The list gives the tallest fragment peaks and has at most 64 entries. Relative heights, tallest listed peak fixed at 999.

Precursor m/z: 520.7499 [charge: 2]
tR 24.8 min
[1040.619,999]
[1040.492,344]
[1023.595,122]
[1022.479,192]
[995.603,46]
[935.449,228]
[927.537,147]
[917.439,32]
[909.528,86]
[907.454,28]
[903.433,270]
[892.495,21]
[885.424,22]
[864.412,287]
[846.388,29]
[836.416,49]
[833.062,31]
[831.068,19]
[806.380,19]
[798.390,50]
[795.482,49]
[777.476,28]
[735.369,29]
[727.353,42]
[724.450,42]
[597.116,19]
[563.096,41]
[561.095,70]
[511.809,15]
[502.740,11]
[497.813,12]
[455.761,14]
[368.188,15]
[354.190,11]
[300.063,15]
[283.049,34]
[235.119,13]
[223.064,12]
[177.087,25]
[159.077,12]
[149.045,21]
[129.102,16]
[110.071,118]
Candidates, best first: {"HPRWSAEAS": "98%"}
Molecular formula: C45H65N15O14
Calculated monoisotopic mass: 1039.4835 Da
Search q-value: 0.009
Species: Homo sapiens
Stretches of unproven order: R3-A6
Ions assigned: 177.087 (y2 +AS); 806.380 (y7); 903.433 (y8 +P); 235.119 (b2 +HP); 735.369 (b6); 368.188 (b6++); 864.412 (b7 +E); 935.449 (b8 +A); 159.077 (y2-H2O); 885.424 (y8-H2O); 917.439 (b8-H2O); 836.416 (a7); 907.454 (a8); 1040.492 (prec); 727.353 (int(PRWSAE)); 110.071 (H immonium)

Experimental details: Derived from Homo sapiens. HLA class I immunopeptidomics of primary colorectal tumours was combined with matched RNA-seq. The aim was to find tumour-associated and aberrantly expressed tumour-specific antigens, and to test whether microsatellite-stable tumours are antigen poor compared with microsatellite-unstable ones. Each tumour gave one immunoprecipitation, injected twice. Recorded for this sample: material: primary tumor tissue (colon); clinical group: colorectal adenocarcinoma; extract: HLA class I peptides (W6/32 immunoprecipitation). The spectra come from peptides that were not subjected to protease digestion. Which instrument? Orbitrap Ascend.